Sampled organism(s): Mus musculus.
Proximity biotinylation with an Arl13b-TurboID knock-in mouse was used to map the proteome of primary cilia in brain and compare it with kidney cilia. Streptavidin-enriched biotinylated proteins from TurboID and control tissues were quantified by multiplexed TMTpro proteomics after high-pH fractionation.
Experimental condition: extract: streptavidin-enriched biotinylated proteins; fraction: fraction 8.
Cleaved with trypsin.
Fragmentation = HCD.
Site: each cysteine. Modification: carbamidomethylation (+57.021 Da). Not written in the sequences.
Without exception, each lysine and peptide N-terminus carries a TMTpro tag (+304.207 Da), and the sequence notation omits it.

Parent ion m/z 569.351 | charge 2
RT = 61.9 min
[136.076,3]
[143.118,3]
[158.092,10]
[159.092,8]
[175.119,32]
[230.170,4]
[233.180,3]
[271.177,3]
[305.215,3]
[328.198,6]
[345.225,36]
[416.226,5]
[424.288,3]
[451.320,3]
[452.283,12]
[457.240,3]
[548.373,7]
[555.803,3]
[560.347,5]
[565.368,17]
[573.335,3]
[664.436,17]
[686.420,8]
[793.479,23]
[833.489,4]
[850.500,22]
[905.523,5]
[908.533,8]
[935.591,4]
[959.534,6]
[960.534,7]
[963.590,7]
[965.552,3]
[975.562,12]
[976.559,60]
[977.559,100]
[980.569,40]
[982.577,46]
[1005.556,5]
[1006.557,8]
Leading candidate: FIVEGLR
Confidence: 99%
Mods: only the fixed ones
Calculated monoisotopic mass: 1136.6878 Da
Intensity explained: 38%
Bond coverage: 6 of 6
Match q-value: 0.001
Precursor neutral mass: 1136.687 Da
Order not shown by the fragments: none
Fragment annotation: y1 at 175.119; y3 at 345.225; y5 at 573.335; y6 at 686.420; b1 at 452.283; b2 at 565.368; b3 at 664.436; b4 at 793.479; b5 at 850.500; b6 at 963.590; y1-NH3 at 158.092; y2-NH3 at 271.177; y3-NH3 at 328.198; y4-NH3 at 457.240; a1 at 424.288; a6 at 935.591; parent-H2O^2+ at 560.347; tag ion at 305.215